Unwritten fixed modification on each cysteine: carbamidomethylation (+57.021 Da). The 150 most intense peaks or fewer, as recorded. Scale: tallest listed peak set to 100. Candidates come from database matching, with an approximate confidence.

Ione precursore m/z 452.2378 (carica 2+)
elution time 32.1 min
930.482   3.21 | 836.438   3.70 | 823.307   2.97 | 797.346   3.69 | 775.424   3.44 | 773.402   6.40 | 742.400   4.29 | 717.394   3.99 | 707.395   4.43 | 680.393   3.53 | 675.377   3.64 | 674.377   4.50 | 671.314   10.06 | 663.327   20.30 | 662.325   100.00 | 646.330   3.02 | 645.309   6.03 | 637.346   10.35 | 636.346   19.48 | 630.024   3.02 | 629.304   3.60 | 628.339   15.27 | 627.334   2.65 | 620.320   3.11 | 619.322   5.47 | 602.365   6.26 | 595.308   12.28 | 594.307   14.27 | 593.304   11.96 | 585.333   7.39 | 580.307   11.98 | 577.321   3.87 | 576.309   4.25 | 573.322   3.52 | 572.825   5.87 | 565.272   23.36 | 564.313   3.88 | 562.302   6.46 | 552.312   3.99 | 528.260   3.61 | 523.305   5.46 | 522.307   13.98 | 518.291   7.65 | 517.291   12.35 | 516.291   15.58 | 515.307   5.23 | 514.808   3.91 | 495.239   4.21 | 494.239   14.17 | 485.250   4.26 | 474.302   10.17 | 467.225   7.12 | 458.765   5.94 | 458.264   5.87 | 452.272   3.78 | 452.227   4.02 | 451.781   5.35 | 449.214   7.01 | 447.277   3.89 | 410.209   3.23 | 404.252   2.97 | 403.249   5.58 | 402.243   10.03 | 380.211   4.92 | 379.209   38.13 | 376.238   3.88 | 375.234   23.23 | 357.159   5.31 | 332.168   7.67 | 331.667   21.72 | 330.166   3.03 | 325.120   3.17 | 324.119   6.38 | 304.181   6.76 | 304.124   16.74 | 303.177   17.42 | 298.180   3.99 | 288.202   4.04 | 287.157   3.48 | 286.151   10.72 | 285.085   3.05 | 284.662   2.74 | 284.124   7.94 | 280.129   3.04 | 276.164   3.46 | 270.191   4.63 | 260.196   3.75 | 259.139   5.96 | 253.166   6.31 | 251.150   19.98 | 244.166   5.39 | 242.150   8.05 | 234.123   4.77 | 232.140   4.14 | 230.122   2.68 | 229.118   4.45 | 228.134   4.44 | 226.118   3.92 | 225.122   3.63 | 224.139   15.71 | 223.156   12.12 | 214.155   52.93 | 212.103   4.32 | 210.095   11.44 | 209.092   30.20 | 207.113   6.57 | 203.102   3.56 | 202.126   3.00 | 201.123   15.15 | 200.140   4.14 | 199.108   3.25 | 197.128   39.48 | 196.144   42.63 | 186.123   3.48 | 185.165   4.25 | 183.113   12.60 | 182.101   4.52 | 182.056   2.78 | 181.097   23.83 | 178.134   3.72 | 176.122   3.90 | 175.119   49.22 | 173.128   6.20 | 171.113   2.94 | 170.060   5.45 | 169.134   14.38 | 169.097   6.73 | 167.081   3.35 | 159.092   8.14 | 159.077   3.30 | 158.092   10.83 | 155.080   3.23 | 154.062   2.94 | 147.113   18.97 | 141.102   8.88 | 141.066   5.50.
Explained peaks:
- 175.119: y1
- 232.140: y2
- 379.209: y3
- 494.239: y4
- 565.272: y5
- 662.325: y6
- 331.667: y6 2+
- 242.150: b2
- 158.092: y1-NH3
- 224.139: b2-H2O
- 225.122: b2-NH3
- 214.155: a2
- 284.124: int PAD
- 176.122: y1 iso1
- 332.168: y6 2+ iso1
- 380.211: y3 iso1
- 495.239: y4 iso1
- 663.327: y6 iso1
Candidates:
  QLPADFGR | 0.99
Chemical formula: C40H62N12O12
Cleavages seen: 6 of 7
Taxon: Bos taurus
Observed mass: 902.461 Da
Residues the ladder does not order: Q1-L2

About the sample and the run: Species of origin: Bos taurus. Conditions of this sample: material: anterior pituitary; time: 21 weeks of age. Digestion protease: trypsin. Which instrument and fragmentation? Q Exactive HF and HCD.